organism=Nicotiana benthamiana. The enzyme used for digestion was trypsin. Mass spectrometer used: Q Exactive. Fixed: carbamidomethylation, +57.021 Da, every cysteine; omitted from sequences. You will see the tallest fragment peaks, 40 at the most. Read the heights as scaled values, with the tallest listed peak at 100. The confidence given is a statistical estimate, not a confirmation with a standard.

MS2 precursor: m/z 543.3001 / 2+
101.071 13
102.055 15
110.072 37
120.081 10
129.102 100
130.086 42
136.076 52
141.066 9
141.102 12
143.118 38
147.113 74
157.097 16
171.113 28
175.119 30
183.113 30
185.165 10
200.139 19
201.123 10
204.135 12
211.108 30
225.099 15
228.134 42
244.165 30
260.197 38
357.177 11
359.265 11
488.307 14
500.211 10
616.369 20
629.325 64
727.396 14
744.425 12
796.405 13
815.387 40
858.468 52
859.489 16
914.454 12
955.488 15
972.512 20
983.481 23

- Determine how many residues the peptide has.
  Residues: 9.

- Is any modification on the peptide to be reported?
  No, there is none to report.

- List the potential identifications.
  1. LNNQQEVLK: near certain, 99%

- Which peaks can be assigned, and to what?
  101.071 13 immonium Q
102.055 15 immonium E
110.072 37 n/a
120.081 10 n/a
129.102 100 y1-18
130.086 42 y1-17
136.076 52 n/a
141.066 9 n/a
141.102 12 n/a
143.118 38 n/a
147.113 74 y1
157.097 16 n/a
171.113 28 n/a
175.119 30 n/a
183.113 30 n/a
185.165 10 n/a
200.139 19 a2
201.123 10 n/a
204.135 12 n/a
211.108 30 b2-17
225.099 15 n/a
228.134 42 b2
244.165 30 n/a
260.197 38 y2
357.177 11 int QEV
359.265 11 y3
488.307 14 y4
500.211 10 int NQQE
616.369 20 y5
629.325 64 n/a
727.396 14 y6-17
744.425 12 y6
796.405 13 n/a
815.387 40 n/a
858.468 52 y7
859.489 16 n/a
914.454 12 n/a
955.488 15 y8-17
972.512 20 y8
983.481 23 n/a

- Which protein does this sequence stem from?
  Ankyrin repeat domain-containing protein 2-like (LOC104245991, A0A1U7YDJ1, Nicotiana sylvestris), residues 334 to 342 (shared; other genes: 5).

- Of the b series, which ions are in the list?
  b2.

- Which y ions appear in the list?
  y1, y2, y3, y4, y5, y6, y7 and y8.